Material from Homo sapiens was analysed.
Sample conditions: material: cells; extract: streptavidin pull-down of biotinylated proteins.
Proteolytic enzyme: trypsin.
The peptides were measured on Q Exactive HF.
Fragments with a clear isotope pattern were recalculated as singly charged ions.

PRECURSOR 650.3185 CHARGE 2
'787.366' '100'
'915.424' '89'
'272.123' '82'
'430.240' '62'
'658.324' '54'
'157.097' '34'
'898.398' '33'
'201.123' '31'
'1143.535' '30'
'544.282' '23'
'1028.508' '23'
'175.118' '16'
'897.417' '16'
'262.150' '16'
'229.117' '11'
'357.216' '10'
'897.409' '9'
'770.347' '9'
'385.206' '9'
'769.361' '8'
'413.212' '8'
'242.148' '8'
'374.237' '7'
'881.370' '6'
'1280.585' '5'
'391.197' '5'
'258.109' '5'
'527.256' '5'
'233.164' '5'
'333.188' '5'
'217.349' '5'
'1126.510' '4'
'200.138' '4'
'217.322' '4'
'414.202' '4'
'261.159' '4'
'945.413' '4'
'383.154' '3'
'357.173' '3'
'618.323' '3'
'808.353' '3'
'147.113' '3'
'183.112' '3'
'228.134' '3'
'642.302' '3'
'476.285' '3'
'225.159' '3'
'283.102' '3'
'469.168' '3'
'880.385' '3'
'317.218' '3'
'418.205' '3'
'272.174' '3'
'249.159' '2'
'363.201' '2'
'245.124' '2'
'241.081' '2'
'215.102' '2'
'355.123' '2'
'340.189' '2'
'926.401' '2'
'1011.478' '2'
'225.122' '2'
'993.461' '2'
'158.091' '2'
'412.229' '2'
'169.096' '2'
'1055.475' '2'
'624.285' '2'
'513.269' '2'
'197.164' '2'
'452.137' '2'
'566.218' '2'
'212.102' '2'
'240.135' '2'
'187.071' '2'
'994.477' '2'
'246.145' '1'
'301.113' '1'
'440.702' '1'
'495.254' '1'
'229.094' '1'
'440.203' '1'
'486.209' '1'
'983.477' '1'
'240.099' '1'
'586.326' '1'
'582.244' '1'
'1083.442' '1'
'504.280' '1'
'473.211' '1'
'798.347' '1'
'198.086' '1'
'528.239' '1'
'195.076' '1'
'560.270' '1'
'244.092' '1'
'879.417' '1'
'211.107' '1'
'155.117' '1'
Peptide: GVDLQENNPASR - 0.99
Mods: none
Calculated mass: 1298.6215 Da
Error: +0.7 ppm
Matched intensity: 81%
Bond coverage: 10 of 11
Protein's organism: Homo sapiens
Observed mass: 1298.622 Da
Order taken from the database: G1-V2
What each peak is: 175.118 [y1] | 262.150 [y2] | 333.188 [y3] | 430.240 [y4] | 544.282 [y5] | 658.324 [y6] | 787.366 [y7] | 915.424 [y8] | 1028.508 [y9] | 1143.535 [y10] | 157.097 [b2] | 272.123 [b3] | 385.206 [b4] | 513.269 [b5] | 642.302 [b6] | 158.091 [y1-NH3] | 245.124 [y2-NH3] | 412.229 [y4-H2O] | 413.212 [y4-NH3] | 527.256 [y5-NH3] | 769.361 [y7-H2O] | 770.347 [y7-NH3] | 897.417 [y8-H2O] | 898.398 [y8-NH3] | 1011.478 [y9-NH3] | 1126.510 [y10-NH3] | 495.254 [b5-H2O] | 169.096 [int(PA)] | 201.123 [int(DL-CO)] | 212.102 [int(NP)] | 215.102 [int(VD)] | 229.094 [int(NN)] | 229.117 [int(DL)] | 240.099 [int(QE-H2O)] | 242.148 [int(LQ)] | 244.092 [int(EN)] | 258.109 [int(QE)] | 357.173 [int(DLQ)]